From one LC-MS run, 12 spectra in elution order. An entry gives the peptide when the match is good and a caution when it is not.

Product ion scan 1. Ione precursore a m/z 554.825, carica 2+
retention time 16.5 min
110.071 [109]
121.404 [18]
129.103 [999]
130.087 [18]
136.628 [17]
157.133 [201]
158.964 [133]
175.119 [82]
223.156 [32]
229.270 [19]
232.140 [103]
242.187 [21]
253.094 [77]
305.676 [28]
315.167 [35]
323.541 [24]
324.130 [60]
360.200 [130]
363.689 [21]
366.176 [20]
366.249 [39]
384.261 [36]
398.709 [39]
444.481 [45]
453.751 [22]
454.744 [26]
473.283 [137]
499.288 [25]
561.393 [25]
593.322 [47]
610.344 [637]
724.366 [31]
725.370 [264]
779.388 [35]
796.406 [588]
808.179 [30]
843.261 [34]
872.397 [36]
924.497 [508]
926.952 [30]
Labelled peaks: no assignments
Matches: unknown
Neutral mass: 1107.635 Da
Some peaks fit a peptide that may have been co-isolated: ALKADHLQGR/2 at m/z 554.82, with y1 175.12, y2 232.14, y3 360.20, b4 384.26, y4 473.28, b5 499.29, y5 610.34, y6 725.37, y7 796.41, y8 924.50

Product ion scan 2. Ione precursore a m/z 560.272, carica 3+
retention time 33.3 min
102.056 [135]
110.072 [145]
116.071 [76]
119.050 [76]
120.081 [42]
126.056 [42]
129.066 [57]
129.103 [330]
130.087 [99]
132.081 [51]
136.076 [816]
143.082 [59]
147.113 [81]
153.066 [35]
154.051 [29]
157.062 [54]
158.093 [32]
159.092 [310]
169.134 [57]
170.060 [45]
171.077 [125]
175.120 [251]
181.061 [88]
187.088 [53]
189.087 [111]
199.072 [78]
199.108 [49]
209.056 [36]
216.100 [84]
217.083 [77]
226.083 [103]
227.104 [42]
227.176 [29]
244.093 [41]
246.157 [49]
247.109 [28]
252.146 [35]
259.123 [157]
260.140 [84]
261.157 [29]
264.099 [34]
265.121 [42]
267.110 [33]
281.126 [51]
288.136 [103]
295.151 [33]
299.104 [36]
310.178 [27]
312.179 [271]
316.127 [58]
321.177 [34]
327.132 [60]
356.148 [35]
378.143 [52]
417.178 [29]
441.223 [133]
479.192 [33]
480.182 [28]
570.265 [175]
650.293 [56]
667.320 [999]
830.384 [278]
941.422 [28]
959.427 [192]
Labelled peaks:
136.08: imm(Y)
129.10: y1-H2O
102.06: imm(E)
189.09: a2
130.09: y1-NH3
147.11: y1
199.07: b2-H2O
217.08: b2
120.08: imm(F)
310.18: y2
Matches:
  SELKDEDYKNFYK 0.30
Neutral mass: 1677.794 Da
Likely co-fragmented peptide: ENTSTWEYPEEHR/3 at m/z 559.91, with y1 175.12, b2 244.09, y2 312.18, y3 441.22, y4 570.27, y5 667.32, y6 830.38, y7 959.43

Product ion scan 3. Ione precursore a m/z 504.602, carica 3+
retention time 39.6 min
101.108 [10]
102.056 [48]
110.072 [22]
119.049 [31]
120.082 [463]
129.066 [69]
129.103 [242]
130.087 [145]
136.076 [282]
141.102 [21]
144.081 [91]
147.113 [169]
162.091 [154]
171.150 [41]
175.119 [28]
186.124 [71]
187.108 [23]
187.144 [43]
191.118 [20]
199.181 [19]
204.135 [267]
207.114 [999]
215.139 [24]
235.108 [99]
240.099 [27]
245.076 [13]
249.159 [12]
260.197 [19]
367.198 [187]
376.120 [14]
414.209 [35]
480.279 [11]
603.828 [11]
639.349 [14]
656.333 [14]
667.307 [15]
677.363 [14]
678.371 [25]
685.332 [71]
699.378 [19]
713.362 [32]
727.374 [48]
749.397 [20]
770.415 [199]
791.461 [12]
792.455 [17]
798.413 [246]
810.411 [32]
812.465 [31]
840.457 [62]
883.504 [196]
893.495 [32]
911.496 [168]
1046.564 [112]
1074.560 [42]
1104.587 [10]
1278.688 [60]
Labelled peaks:
207.11: a2
120.08: imm(F)
136.08: imm(Y)
204.14: y2
129.10: y1-H2O
367.20: y3
147.11: y1
130.09: y1-NH3
235.11: b2
186.12: y2-H2O
129.07: int(AG)
102.06: imm(E)
414.21: int(AGER)
187.11: y2-NH3
639.35: y12 2+
603.83: y11 2+
480.28: y4
101.11: imm(K)
Matches:
  SFAGERPSSLIYGK 0.90
Neutral mass: 1510.784 Da
Residues whose order the peaks leave open: S1-F2, G4-L10

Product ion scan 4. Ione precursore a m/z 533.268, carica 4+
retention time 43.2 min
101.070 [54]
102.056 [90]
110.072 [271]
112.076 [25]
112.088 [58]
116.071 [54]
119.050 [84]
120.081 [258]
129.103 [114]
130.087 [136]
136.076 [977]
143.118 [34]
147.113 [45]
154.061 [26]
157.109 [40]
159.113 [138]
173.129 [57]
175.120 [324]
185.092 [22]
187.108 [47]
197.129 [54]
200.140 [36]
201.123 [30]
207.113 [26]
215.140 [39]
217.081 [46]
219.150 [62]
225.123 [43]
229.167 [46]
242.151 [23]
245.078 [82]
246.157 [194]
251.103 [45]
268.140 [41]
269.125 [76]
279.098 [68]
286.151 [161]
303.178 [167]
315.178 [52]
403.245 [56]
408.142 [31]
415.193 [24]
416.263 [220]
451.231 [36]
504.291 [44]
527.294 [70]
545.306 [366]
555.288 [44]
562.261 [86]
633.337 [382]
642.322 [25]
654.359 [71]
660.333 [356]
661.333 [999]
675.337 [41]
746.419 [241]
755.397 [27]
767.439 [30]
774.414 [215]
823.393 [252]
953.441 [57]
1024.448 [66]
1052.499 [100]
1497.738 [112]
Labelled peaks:
175.12: y1
110.07: imm(H)
120.08: imm(F)
246.16: y2
102.06: imm(E)
1024.45: y8
112.09: imm(R-NH3)
157.11: y1-H2O
185.09: b2-H2O
Matches:
  TTVSVRPDIHFC[+57.0215]ENIDAR 0.45
Neutral mass: 2129.043 Da
Likely co-fragmented peptide: VFREEIYDEIQR/3 at m/z 532.94, with y2 303.18, b3 403.25, y3 416.26, y4 545.31, y5 660.33, b5 661.33, b6 774.41, y6 823.39, b8 1052.50, y11 1497.74

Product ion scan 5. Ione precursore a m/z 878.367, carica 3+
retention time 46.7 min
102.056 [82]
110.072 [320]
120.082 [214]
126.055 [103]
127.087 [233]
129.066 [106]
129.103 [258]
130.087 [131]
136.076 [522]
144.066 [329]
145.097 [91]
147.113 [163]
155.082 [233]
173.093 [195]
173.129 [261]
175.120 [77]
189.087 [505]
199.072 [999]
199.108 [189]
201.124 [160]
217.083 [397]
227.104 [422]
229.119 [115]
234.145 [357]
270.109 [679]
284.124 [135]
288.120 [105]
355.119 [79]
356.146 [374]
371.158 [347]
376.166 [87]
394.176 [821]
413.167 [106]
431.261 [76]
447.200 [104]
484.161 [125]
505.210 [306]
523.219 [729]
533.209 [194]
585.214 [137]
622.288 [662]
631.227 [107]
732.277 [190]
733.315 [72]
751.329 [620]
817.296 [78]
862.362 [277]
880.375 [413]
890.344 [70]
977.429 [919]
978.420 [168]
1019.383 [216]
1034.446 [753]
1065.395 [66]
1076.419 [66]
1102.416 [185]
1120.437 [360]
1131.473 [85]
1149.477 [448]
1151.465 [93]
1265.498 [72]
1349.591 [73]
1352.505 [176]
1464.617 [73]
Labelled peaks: no assignments
Matches: no reliable match
Neutral mass: 2632.079 Da

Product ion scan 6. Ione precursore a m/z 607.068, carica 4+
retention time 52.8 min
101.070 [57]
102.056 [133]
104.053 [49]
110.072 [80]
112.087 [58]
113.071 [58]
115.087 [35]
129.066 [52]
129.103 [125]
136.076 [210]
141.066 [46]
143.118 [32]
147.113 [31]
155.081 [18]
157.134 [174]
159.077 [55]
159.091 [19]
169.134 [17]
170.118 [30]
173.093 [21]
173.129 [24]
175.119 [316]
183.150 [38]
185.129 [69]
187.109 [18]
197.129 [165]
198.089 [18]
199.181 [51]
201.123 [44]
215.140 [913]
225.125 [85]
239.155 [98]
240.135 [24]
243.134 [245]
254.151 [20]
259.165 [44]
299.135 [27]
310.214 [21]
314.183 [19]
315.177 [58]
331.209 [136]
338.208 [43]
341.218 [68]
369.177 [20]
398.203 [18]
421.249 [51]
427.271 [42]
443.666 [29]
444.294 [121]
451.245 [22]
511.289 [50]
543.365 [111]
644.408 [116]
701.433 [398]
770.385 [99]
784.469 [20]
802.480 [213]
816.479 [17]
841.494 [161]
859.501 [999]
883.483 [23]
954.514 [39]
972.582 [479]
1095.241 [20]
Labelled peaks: no assignments
Matches: no confident match
Neutral mass: 2424.243 Da
Some peaks fit a peptide that may have been co-isolated: ELLGTGTVLGVR/2 at m/z 607.86, with y1 175.12, b2 243.13, y3 331.21, y4 444.29, y5 543.37, y6 644.41, y7 701.43, y8 802.48, y9 859.50, y10 972.58

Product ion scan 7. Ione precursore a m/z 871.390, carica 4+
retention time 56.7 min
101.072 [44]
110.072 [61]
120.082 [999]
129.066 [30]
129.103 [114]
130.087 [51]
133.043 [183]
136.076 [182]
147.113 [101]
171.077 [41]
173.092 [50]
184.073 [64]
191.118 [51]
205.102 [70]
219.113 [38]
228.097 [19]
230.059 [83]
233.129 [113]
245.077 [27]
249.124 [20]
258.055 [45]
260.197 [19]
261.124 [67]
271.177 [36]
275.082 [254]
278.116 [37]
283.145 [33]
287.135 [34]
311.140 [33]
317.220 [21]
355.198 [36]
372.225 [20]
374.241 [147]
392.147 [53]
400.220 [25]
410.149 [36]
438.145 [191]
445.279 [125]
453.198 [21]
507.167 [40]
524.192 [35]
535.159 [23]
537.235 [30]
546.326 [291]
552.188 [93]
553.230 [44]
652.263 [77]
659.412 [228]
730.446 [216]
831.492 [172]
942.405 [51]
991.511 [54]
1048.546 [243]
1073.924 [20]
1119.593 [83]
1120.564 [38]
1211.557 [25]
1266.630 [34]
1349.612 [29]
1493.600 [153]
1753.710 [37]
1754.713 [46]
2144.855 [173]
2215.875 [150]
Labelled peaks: no assignments
Matches: none found
Neutral mass: 3481.531 Da
Some peaks fit a peptide that may have been co-isolated: C[+57.0215]NYNPEKDKDNDPYFEDAFAGC[+57.0215]TALTAGGIK/4 at m/z 871.14, with y1 147.11, y2 260.20, b2 275.08, y3 317.22, y4 374.24, b3 438.15, y5 445.28, y6 546.33, b4 552.19, y7 659.41, y8 730.45, y9 831.49, y11 1048.55, b12 1493.60, b14 1753.71, b17 2144.86, b18 2215.88

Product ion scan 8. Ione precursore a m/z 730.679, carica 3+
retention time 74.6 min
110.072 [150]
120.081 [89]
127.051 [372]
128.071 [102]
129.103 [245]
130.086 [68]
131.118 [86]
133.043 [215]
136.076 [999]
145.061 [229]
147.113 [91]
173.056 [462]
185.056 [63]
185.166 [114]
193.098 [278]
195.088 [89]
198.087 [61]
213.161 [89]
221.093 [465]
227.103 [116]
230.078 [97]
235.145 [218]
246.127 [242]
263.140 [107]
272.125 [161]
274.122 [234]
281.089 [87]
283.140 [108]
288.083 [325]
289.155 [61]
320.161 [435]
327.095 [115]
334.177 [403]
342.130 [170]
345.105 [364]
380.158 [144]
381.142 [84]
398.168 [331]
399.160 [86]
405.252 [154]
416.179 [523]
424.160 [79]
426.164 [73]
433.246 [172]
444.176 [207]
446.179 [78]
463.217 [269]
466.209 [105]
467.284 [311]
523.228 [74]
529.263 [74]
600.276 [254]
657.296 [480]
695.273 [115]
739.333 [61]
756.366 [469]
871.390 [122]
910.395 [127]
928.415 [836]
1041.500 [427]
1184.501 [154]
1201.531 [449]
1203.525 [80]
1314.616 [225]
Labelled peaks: no assignments
Matches: no reliable match
Neutral mass: 2189.015 Da
Some peaks fit a peptide that may have been co-isolated: NGDGTIGYVLC[+57.0215]IGDVGHNDSK/3 at m/z 731.01, with y1 147.11, y4 463.22, y5 600.28, y6 657.30, y7 756.37, y8 871.39, y9 928.42, y10 1041.50, y11 1201.53, y12 1314.62

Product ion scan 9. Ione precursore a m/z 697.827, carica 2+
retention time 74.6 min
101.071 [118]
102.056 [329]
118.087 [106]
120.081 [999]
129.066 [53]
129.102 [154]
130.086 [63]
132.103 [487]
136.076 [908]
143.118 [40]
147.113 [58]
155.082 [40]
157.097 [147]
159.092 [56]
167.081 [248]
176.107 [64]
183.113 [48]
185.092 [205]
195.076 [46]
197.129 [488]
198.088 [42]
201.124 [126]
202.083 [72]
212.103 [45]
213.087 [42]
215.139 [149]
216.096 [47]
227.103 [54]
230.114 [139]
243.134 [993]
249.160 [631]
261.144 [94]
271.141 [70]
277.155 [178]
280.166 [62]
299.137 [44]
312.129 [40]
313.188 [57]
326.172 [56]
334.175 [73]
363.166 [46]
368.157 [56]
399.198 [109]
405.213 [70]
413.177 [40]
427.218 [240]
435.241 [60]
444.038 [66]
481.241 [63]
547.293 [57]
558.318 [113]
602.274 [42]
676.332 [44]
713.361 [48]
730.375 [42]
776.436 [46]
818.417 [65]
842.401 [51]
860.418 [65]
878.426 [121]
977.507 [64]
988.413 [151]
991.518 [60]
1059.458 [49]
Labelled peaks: no assignments
Matches: no confident match
Neutral mass: 1393.639 Da

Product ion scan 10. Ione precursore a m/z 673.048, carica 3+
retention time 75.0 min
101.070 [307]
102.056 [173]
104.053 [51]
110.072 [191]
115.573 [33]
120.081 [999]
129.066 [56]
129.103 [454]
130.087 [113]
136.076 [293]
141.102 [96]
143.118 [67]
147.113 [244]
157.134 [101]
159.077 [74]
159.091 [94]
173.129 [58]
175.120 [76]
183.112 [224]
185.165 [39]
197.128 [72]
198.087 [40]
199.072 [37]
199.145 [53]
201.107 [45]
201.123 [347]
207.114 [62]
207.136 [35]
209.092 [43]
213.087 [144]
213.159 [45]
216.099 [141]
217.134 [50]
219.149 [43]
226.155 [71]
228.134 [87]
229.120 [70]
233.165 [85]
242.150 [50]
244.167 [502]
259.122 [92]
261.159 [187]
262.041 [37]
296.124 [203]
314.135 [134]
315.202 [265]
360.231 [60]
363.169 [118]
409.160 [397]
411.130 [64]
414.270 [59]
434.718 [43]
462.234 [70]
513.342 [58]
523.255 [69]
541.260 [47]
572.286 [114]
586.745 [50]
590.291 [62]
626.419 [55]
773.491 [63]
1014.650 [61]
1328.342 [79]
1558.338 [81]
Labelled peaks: no assignments
Matches: unassigned
Neutral mass: 2016.122 Da
Some peaks fit a peptide that may have been co-isolated: QSFVQPDTVQLFLVVAPK/3 at m/z 672.71, with y1 147.11, b2 216.10, y2 244.17, y3 315.20, b3 363.17, y4 414.27, b4 462.23, y5 513.34, b5 590.29, y7 773.49

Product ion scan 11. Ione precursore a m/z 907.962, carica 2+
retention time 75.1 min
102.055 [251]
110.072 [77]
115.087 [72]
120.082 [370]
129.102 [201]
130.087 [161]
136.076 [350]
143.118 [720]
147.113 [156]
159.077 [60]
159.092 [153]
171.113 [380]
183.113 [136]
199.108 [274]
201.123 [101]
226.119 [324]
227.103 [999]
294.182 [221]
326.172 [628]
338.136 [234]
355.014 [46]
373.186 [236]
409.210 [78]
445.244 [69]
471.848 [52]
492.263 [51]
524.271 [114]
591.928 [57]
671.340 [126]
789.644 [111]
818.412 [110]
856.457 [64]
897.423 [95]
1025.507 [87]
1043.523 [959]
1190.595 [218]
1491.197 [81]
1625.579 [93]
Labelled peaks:
227.10: int(EP)
1043.52: y8
143.12: a2
326.17: int(VEP)
171.11: b2
120.08: imm(F)
226.12: int(PQ)
199.11: int(EP-CO)
102.06: imm(E)
373.19: int(FPQ)
294.18: y2
1190.60: y9
129.10: y1-H2O
130.09: y1-NH3
147.11: y1
671.34: y5
524.27: y4
818.41: y6
1025.51: y8-H2O
Matches:
  AVEPEVFPQFFTEFK 0.90
Neutral mass: 1813.909 Da
Residues whose order the peaks leave open: A1-V2, E3-V6, P8-Q9, T12-E13

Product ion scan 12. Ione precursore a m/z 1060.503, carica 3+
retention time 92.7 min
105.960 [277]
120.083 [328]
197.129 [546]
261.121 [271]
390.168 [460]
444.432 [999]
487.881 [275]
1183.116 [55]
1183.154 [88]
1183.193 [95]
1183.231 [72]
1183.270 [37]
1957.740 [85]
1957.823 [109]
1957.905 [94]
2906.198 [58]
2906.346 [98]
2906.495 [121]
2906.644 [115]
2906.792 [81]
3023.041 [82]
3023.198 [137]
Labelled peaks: no assignments
Matches: unidentified
Neutral mass: 3178.487 Da

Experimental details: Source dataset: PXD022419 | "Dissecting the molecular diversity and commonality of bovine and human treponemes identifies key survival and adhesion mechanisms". Experimental condition: material: cell pellet. Digest: trypsin. Instrument | Q Exactive.